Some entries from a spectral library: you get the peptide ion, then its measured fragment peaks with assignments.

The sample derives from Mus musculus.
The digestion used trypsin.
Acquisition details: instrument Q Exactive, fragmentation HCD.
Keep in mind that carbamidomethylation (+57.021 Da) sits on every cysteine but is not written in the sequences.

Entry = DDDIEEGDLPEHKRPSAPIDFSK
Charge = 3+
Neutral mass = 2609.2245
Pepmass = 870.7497
|| Product m/z || Height || Ion ||
|| 346.089 || 1000 || b3 ||
|| 1076.539 || 807 || y19++ ||
|| 947.495 || 650 || y17++ ||
|| 1012.018 || 506 || y18++ ||
|| 804.932 || 504 || y14++ ||
|| 861.477 || 448 || y15++ ||
|| 1003.008 || 256 || y18-H2O++ ||
|| 1067.545 || 239 || y19-H2O++ ||
|| 381.213 || 235 || y3 ||
|| 749.994 || 228 ||  ||
|| 864.747 || 216 || parent-H2O+++ ||
|| 865.409 || 201 ||  ||
|| 459.176 || 171 || b4 ||
|| 231.062 || 165 || b2 ||
|| 918.994 || 159 || y16++ ||
|| 1115.525 || 158 || b20++ ||
|| 588.221 || 139 || b5 ||
|| 794.069 || 133 || y21+++ ||
|| 1170.593 || 128 ||  ||
|| 1169.585 || 71 ||  ||
|| 431.182 || 70 || a4 ||
|| 961.499 || 70 || y9 ||
|| 718.029 || 66 ||  ||
|| 756.060 || 65 || y20+++ 13C ||
|| 1252.683 || 62 ||  ||
|| 623.359 || 56 || y11++ ||
|| 1179.568 || 54 ||  ||
|| 692.379 || 54 ||  ||
|| 930.459 || 51 ||  ||
|| 715.364 || 51 ||  ||
|| 243.134 || 49 || int(IE) ||
|| 201.125 || 48 ||  ||
|| 585.799 || 48 ||  ||
|| 1059.035 || 46 ||  ||
|| 1133.083 || 46 || y20++ ||
|| 277.156 || 45 ||  ||
|| 1042.547 || 45 ||  ||
|| 1292.601 || 45 ||  ||
|| 249.162 || 45 ||  ||
|| 788.391 || 45 ||  ||
|| 717.269 || 44 || b6 ||
|| 718.695 || 43 ||  ||
|| 755.724 || 43 || y20+++ ||
|| 1696.055 || 42 ||  ||
|| 2112.893 || 41 ||  ||
|| 938.990 || 41 || y17-NH3++ ||
|| 234.146 || 40 || y2 ||
|| 899.555 || 39 ||  ||
|| 625.799 || 39 ||  ||
|| 895.436 || 39 ||  ||
|| 1190.067 || 39 ||  ||
|| 348.194 || 39 ||  ||
|| 2152.309 || 39 ||  ||
|| 852.454 || 38 || y15-H2O++ ||
|| 712.363 || 38 ||  ||
|| 356.193 || 37 ||  ||
|| 328.078 || 37 || b3-H2O ||
|| 853.470 || 37 ||  ||
|| 259.095 || 36 || int(EE) ||
|| 851.395 || 34 ||  ||
|| 240.136 || 33 ||  ||
|| 210.027 || 33 ||  ||
|| 243.111 || 30 ||  ||
|| 285.133 || 29 ||  ||
P(correct): 99%

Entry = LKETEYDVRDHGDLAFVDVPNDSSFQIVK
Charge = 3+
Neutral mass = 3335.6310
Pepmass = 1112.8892
|| Product m/z || Height || Ion ||
|| 1134.581 || 1000 || b9 ||
|| 1102.041 || 706 || b19++ ||
|| 1052.508 || 560 || b18++ ||
|| 945.457 || 368 || b16++ ||
|| 1348.677 || 329 || y12 ||
|| 994.992 || 318 || b17++ ||
|| 871.924 || 297 || b15++ ||
|| 1233.649 || 210 || y11 ||
|| 1447.747 || 161 || y13 ||
|| 779.859 || 157 || b13++ ||
|| 836.401 || 157 || b14++ ||
|| 1548.742 || 118 ||  ||
|| 808.454 || 114 || y7 ||
|| 1594.812 || 109 || y14 ||
|| 567.793 || 109 || b9++ ||
|| 1369.182 || 101 ||  ||
|| 879.412 || 97 || b7 ||
|| 1044.521 || 96 || y19++ ||
|| 931.454 || 93 ||  ||
|| 1093.535 || 84 || b19-NH3++ ||
|| 1106.886 || 81 || parent-H2O+++ ||
|| 889.408 || 80 ||  ||
|| 1229.621 || 74 || y22++ ||
|| 1596.805 || 70 ||  ||
|| 993.464 || 67 ||  ||
|| 1027.037 || 65 ||  ||
|| 1249.610 || 65 || b10 ||
|| 972.466 || 65 ||  ||
|| 1088.040 || 64 ||  ||
|| 1709.759 || 62 ||  ||
|| 1178.566 || 59 ||  ||
|| 1043.995 || 55 || b18-NH3++ ||
|| 246.181 || 51 || y2 ||
|| 1483.707 || 50 || y26++ ||
|| 1547.250 || 49 ||  ||
|| 1093.046 || 49 ||  ||
|| 936.952 || 48 || b16-NH3++ ||
|| 989.486 || 46 || y26+++ ||
|| 242.186 || 45 || b2 ||
|| 880.399 || 45 ||  ||
|| 1666.884 || 45 ||  ||
|| 1490.668 || 36 ||  ||
|| 995.699 || 35 ||  ||
|| 1031.499 || 31 ||  ||
|| 1779.948 || 31 ||  ||
|| 1043.491 || 29 || b18-H2O++ ||
|| 981.472 || 28 ||  ||
|| 776.327 || 27 ||  ||
|| 1075.529 || 27 ||  ||
|| 1540.251 || 26 ||  ||
|| 862.927 || 26 || b15-H2O++ ||
|| 1351.647 || 26 ||  ||
|| 1491.203 || 26 ||  ||
|| 932.442 || 26 ||  ||
|| 1037.528 || 26 || y9 ||
|| 1607.737 || 26 ||  ||
|| 1665.874 || 25 ||  ||
|| 1225.587 || 25 ||  ||
|| 2203.079 || 25 || b19 ||
|| 1368.664 || 24 || y24++ ||
|| 858.435 || 24 ||  ||
|| 1026.044 || 24 ||  ||
|| 954.463 || 24 ||  ||
|| 1080.498 || 23 ||  ||
P(correct): 99%

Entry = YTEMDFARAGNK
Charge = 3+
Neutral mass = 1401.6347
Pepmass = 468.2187
|| Product m/z || Height || Ion ||
|| 136.076 || 1000 || imm. Y ||
|| 129.103 || 229 || y1-H2O ||
|| 110.072 || 200 ||  ||
|| 192.102 || 194 ||  ||
|| 147.113 || 177 || y1 ||
|| 203.103 || 140 || int(TE-CO) ||
|| 237.124 || 131 || a2 ||
|| 878.453 || 123 || y8 ||
|| 560.764 || 119 || y10-H2O++ ||
|| 659.319 || 116 ||  ||
|| 249.160 || 114 ||  ||
|| 505.248 || 113 || y9++ ||
|| 120.081 || 107 || imm. F ||
|| 130.087 || 100 || y1-NH3 ||
|| 569.768 || 94 || y10++ ||
|| 620.290 || 93 || y11++ ||
|| 231.098 || 89 || int(TE) ||
|| 618.339 || 79 ||  ||
|| 185.093 || 78 ||  ||
|| 478.762 || 77 ||  ||
|| 763.422 || 69 || y7 ||
|| 589.325 || 68 ||  ||
|| 102.056 || 63 || imm. E ||
|| 382.214 || 62 || y7++ ||
|| 695.381 || 60 ||  ||
|| 119.050 || 59 ||  ||
|| 616.354 || 58 || y6 ||
|| 608.351 || 56 ||  ||
|| 140.071 || 55 ||  ||
|| 444.284 || 55 ||  ||
|| 199.181 || 52 ||  ||
|| 879.445 || 51 ||  ||
|| 1009.485 || 51 || y9 ||
|| 233.092 || 45 ||  ||
|| 496.257 || 32 ||  ||
|| 388.220 || 32 ||  ||
|| 439.728 || 31 || y8++ ||
|| 104.054 || 31 || imm. M ||
|| 175.120 || 30 ||  ||
|| 512.759 || 30 ||  ||
|| 603.288 || 30 ||  ||
|| 731.420 || 29 ||  ||
|| 455.245 || 29 ||  ||
|| 157.134 || 27 ||  ||
|| 587.281 || 27 ||  ||
|| 136.065 || 26 ||  ||
|| 439.231 || 25 ||  ||
|| 157.098 || 25 ||  ||
|| 171.113 || 25 ||  ||
|| 199.072 || 24 ||  ||
|| 265.119 || 24 || b2 ||
|| 300.652 || 24 ||  ||
|| 277.156 || 24 ||  ||
|| 217.083 || 23 ||  ||
|| 358.106 || 23 ||  ||
|| 200.140 || 23 ||  ||
|| 506.243 || 22 ||  ||
|| 167.082 || 21 ||  ||
|| 600.297 || 21 ||  ||
|| 101.072 || 21 ||  ||
|| 134.994 || 21 ||  ||
|| 397.729 || 20 ||  ||
|| 223.108 || 20 ||  ||
|| 187.109 || 20 ||  ||
P(correct): 99%